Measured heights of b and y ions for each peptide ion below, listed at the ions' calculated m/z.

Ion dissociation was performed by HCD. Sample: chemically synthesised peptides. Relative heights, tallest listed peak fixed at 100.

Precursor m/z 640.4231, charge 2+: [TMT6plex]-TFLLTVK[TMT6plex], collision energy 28
331.218 : 66.0 "b1" / 376.276 : 85.0 "y1"
475.344 : 39.0 "y2" / 478.286 : 56.0 "b2"
576.392 : 99.0 "y3" / 591.370 : 100.0 "b3"
689.476 : 85.0 "y4" / 704.454 : 77.0 "b4"
802.560 : 46.0 "y5" / 805.502 : 36.0 "b5"
904.570 : 31.0 "b6" / 949.628 : 53.0 "y6"

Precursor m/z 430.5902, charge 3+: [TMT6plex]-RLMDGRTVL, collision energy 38
132.102 : 38.0 "y1" / 193.639 : 31.0 "b1++"
231.170 : 6.0 "y2" / 250.181 : 7.0 "b2++"
315.702 : 9.0 "b3++" / 373.215 : 100.0 "b4++"
401.726 : 15.0 "b5++" / 479.776 : 5.0 "b6++"
545.341 : 83.0 "y5" / 630.396 : 3.0 "b3"
660.367 : 51.0 "y6" / 745.423 : 3.0 "b4"
791.408 : 16.0 "y7" / 802.444 : 3.0 "b5"
904.492 : 9.0 "y8"

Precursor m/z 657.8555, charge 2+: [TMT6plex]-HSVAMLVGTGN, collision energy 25
133.061 : 14.0 "y1" / 190.082 : 26.0 "y2"
291.130 : 20.0 "y3" / 348.151 : 49.0 "y4"
367.229 : 3.0 "b1" / 378.207 : 42.0 "b5++"
434.749 : 100.0 "b6++" / 447.220 : 27.0 "y5"
454.261 : 2.0 "b2" / 484.283 : 39.0 "b7++"
512.794 : 44.0 "b8++" / 553.330 : 10.0 "b3"
560.304 : 8.0 "y6" / 563.318 : 18.0 "b9++"
591.829 : 8.0 "b10++" / 624.367 : 15.0 "b4"
691.344 : 3.0 "y7" / 755.407 : 38.0 "b5"
762.381 : 2.0 "y8" / 868.491 : 52.0 "b6"
967.560 : 59.0 "b7" / 1024.581 : 15.0 "b8"
1125.629 : 3.0 "b9"

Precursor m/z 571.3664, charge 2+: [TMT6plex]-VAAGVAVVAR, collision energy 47
175.119 : 100.0 "y1" / 246.156 : 17.0 "y2"
329.239 : 45.0 "b1" / 345.224 : 11.0 "y3"
400.276 : 28.0 "b2" / 444.293 : 7.0 "y4"
471.313 : 15.0 "b3" / 515.330 : 8.0 "y5"
528.334 : 57.0 "b4" / 614.398 : 3.0 "y6"
627.403 : 56.0 "b5" / 671.420 : 7.0 "y7"
698.440 : 59.0 "b6" / 742.457 : 8.0 "y8"
797.508 : 11.0 "b7" / 813.494 : 17.0 "y9"
896.577 : 2.0 "b8"

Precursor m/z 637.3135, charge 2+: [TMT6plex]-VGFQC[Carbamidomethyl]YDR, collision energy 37
175.119 : 100.0 "y1" / 290.146 : 5.0 "y2"
329.239 : 26.0 "b1" / 386.260 : 18.0 "b2"
453.209 : 6.0 "y3" / 533.328 : 30.0 "b3"
613.240 : 6.0 "y4" / 661.387 : 36.0 "b4"
741.298 : 5.0 "y5" / 821.418 : 19.0 "b5"
888.367 : 5.0 "y6" / 945.388 : 44.0 "y7"
984.481 : 5.0 "b6" / 1099.508 : 30.0 "b7"

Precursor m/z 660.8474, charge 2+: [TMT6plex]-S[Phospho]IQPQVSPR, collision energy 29
175.119 : 8.0 "y1" / 272.172 : 22.0 "y2"
359.204 : 29.0 "y3" / 397.169 : 32.0 "b1"
458.272 : 6.0 "y4" / 510.253 : 4.0 "b2"
586.331 : 2.0 "y5" / 638.311 : 77.0 "b3"
683.383 : 100.0 "y6" / 811.442 : 21.0 "y7"
863.423 : 5.0 "b5" / 924.526 : 27.0 "y8"
962.491 : 11.0 "b6" / 1049.523 : 3.0 "b7"

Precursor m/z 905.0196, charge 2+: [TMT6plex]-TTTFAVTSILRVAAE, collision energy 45
148.060 : 16.0 "y1" / 219.098 : 6.0 "y2"
290.135 : 3.0 "y3" / 331.218 : 46.0 "b1"
432.266 : 27.0 "b2" / 533.313 : 38.0 "b3"
545.304 : 12.0 "y5" / 658.388 : 8.0 "y6"
680.382 : 59.0 "b4" / 751.419 : 100.0 "b5"
771.472 : 5.0 "y7" / 850.487 : 32.0 "b6"
858.504 : 8.0 "y8" / 951.535 : 10.0 "b7"
959.552 : 7.0 "y9" / 1038.567 : 7.0 "b8"
1058.620 : 7.0 "y10" / 1129.658 : 7.0 "y11"
1276.726 : 4.0 "y12"